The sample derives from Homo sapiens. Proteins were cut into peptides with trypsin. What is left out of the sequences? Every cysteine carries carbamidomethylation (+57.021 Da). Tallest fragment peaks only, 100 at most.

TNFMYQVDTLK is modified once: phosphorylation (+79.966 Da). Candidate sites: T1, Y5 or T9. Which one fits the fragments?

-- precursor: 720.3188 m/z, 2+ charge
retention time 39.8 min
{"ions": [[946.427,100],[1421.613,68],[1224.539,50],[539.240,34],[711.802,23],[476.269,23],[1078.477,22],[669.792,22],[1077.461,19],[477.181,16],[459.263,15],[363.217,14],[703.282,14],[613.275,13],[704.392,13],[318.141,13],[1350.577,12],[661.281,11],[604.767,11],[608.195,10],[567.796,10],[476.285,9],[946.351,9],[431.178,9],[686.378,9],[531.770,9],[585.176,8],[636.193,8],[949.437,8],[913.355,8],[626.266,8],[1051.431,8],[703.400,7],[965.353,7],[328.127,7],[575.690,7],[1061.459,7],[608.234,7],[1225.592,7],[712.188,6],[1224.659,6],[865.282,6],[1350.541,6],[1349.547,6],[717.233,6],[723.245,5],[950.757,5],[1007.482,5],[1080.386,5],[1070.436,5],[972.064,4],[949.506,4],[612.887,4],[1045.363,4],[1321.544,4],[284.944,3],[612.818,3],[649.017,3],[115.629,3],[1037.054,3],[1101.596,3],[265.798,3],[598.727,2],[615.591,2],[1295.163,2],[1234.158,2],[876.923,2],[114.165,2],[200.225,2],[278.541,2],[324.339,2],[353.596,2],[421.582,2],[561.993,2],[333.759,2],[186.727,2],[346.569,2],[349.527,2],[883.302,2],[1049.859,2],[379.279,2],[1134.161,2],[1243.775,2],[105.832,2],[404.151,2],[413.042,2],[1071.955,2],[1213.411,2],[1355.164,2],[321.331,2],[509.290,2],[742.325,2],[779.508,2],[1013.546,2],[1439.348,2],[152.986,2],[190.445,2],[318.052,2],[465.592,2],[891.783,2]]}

Site: Y5. Peptide: TNFMY[Phospho]QVDTLK. Modification at Y5 explains y(8)^2 at 539.240, y(7) at 946.427 and y(9) at 1224.539; modification at T1 does not. Y5, not T9, is consistent with y(4) at 476.269, y(6) at 703.400 and b(6) at 865.282.

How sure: confident, 99%
Ions assigned:
946.43 → y(7)
1224.54 → y(9)
539.24 → y(8)^2
711.80 → p-NH3^2
476.27 → y(4)
669.79 → y(10)^2
1077.46 → y(8)
477.18 → b(4)-NH3
661.28 → y(10)-NH3^2
946.35 → b(7)-H2O
686.38 → y(6)-NH3
703.40 → y(6)
865.28 → b(6)
1321.54 → y(10)-NH3